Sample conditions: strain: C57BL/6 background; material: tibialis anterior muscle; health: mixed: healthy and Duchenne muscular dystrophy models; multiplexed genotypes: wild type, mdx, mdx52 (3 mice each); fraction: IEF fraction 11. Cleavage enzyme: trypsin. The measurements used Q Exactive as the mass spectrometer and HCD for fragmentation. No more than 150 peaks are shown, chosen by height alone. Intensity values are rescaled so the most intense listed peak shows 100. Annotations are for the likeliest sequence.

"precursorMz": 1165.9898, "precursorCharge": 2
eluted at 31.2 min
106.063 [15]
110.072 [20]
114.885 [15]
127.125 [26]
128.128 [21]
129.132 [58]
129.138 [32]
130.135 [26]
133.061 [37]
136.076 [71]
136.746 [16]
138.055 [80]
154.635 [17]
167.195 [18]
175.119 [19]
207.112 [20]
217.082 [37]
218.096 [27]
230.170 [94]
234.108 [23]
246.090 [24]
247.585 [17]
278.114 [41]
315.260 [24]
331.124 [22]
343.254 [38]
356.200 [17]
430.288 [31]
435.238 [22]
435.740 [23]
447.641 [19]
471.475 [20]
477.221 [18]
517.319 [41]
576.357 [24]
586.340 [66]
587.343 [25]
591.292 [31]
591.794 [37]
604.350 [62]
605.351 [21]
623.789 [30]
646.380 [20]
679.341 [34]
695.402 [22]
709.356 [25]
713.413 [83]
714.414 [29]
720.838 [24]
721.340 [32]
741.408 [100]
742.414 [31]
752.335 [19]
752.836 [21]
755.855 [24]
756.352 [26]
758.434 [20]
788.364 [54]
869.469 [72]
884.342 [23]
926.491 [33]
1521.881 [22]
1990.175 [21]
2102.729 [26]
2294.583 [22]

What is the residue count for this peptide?
19 amino acid residues.

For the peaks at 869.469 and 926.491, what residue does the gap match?
They sit 57.022 apart, and that matches glycine (G) (residue mass 57.021).

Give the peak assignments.
133.061,y_1 +N
234.108,y_2 +T
343.254,b_1 +(tmt)-L
430.288,b_2 +S
517.319,b_3 +S
604.350,b_4 +S
741.408,b_5 +H
869.469,b_6 +Q
926.491,b_7 +G
752.335,b_12(2+)
217.082,y_2-17
331.124,y_3-18
586.340,b_4-18
315.260,a_1
576.357,a_4
713.413,a_5
110.072,imm(H)
136.076,imm(Y)
230.170,whole tag
127.125,reporter ion
128.128,reporter ion
129.132,reporter ion
129.138,reporter ion
130.135,reporter ion
587.343,b_4-18 isotope
605.351,b_4 isotope
714.414,a_5 isotope
742.414,b_5 isotope
752.836,b_12(2+) isotope

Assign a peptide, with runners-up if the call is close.
1. (tmt)-LSSSHQGM(ox)GDEEAYNMDTN (prob. 0.90)
2. (tmt)-LSSSHQGMGDEEAYNM(ox)DTN (prob. 0.05)
Positional isomers that this scan does not fully resolve.

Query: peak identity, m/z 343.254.
m/z 343.254 represents b_1, namely the first residue (L), charge 1+.

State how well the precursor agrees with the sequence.
Referenced to the computed m/z of 1165.9888, the error is +0.9 ppm.

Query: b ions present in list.
b1, b2, b3, b4, b5, b6, b7 and b12.

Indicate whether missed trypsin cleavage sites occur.
No missed cleavages.